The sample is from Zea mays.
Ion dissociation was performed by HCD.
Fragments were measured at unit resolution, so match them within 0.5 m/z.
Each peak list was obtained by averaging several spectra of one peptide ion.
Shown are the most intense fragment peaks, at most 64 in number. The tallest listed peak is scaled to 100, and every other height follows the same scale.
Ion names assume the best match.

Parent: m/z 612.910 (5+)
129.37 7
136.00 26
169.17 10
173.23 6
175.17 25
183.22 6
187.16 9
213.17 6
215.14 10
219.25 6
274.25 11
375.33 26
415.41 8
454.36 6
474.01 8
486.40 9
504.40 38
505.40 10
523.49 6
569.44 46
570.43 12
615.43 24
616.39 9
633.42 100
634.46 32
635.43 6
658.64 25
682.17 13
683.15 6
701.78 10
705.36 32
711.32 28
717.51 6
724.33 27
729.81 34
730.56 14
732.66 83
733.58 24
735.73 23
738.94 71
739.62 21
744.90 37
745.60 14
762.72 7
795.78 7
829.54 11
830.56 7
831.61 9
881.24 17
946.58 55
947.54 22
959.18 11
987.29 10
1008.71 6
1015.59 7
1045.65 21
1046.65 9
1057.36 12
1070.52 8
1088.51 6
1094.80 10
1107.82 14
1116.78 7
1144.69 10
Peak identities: 175.17: y1, 274.25: y2, 375.33: y3, 504.40: y4, 633.42: y5, 829.54: y7, 415.41: y7^2+, 1088.51: y10, 959.18: y16^2+, 1008.71: y17^2+, 454.36: b4, 569.44: b5, 831.61: b7, 946.58: b8, 474.01: b8^2+, 1045.65: b9, 523.49: b9^2+, 1144.69: b10, 881.24: b14^2+, 987.29: b16^2+, 658.64: b16^3+, 682.17: b17^3+, 711.32: b18^3+, 744.90: b19^3+, 615.43: y5-18, 1107.82: b19-18^2+, 486.40: y4-18 or y13^3+, 732.66: y6 or b6, 505.40: y4 isotope, 570.43: b5 isotope, 634.46: y5 isotope, 830.56: y7 isotope, 947.54: b8 isotope, 1046.65: b9 isotope
Interpretation: RLALDYVDVVYC(cam)HRPDASTPVEETVR, probability 0.99
Elemental formula: C133H210N38O43S
Monoisotopic mass: 3059.5135 Da
Explained intensity: 63%
Cleavages seen: 16 of 25